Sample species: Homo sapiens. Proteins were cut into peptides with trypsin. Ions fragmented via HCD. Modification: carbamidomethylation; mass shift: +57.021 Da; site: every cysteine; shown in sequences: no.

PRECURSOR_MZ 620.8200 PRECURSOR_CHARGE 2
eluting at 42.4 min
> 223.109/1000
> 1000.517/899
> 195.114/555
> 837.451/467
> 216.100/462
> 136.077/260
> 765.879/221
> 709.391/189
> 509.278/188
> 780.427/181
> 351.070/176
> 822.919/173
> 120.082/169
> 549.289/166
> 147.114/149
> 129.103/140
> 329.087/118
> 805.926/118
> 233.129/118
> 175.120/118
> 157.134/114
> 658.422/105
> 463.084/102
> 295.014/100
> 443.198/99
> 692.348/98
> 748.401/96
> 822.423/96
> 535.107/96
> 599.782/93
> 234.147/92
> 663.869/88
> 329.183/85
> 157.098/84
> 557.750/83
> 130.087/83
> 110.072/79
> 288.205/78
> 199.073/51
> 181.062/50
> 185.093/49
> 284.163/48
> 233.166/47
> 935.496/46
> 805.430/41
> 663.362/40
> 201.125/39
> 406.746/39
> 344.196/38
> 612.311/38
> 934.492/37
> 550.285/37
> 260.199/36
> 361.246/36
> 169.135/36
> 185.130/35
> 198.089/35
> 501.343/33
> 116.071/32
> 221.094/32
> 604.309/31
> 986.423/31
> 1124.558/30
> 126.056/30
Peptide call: [Acetyl]-TPYGASIFQSK
Probability: 0.99
Mods: acetylation on the N-terminus; Chemical formula: C57H85N13O18; Calculated monoisotopic mass: 1239.6136 Da; Cleavages seen: 8 of 10
Peak labels: 147.114 (y1), 234.147 (y2), 509.278 (y4), 709.391 (y6), 780.427 (y7), 837.451 (y8), 1000.517 (y9), 549.289 (y10²⁺), 129.103 (y1-H2O), 130.087 (y1-NH3), 344.196 (y3-H2O), 223.109 (b2-H2O), 443.198 (b4-H2O), 116.071 (a1), 612.311 (precursor-NH3²⁺), 198.089 (int(QS-H2O)), 201.125 (int(SI)), 216.100 (int(QS)), 221.094 (int(YG)), 329.183 (int(GASI)), 120.082 (F immonium), 136.077 (Y immonium)